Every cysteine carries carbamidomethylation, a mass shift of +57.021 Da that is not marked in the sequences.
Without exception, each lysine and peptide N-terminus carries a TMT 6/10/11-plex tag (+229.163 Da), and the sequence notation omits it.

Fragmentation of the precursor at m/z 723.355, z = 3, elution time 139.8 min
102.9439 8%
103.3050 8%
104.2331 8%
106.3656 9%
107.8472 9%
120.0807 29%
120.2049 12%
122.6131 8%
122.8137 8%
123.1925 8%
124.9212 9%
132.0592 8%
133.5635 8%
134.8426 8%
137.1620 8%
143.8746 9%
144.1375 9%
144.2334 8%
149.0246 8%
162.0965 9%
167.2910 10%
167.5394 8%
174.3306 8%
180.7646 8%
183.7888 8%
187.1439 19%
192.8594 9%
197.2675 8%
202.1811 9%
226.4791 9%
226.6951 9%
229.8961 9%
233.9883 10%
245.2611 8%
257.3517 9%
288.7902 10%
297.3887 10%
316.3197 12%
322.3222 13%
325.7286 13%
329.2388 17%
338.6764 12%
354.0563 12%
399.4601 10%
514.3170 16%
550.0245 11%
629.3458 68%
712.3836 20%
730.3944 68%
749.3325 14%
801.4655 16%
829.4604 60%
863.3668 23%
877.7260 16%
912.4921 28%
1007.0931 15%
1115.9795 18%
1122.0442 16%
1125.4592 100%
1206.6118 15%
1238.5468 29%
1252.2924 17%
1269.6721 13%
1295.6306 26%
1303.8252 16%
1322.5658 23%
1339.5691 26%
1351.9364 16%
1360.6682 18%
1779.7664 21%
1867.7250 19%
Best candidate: VQGDTVTLFDNCEEVGR, high, 99%
Modified residues: only the fixed ones
Matched intensity: 44%
Bond coverage: 9 of 16
Organism: Mytilus galloprovincialis
Measured neutral mass: 2167.043 Da
Labelled peaks: 749.33 y6+ | 863.37 y7+ | 1125.46 y9+ | 1238.55 y10+ | 329.24 b1+ | 514.32 b3+ | 629.35 b4+ | 730.39 b5+ | 829.46 b6+ | 1322.57 y11-NH3+ | 712.38 b5-H2O+ | 912.49 b7-H2O+ | 801.47 a6+ | 120.08 F immonium

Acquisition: Sample origin: Mytilus galloprovincialis. The proteins underwent trypsin digestion. These spectra were measured on LTQ Orbitrap Elite.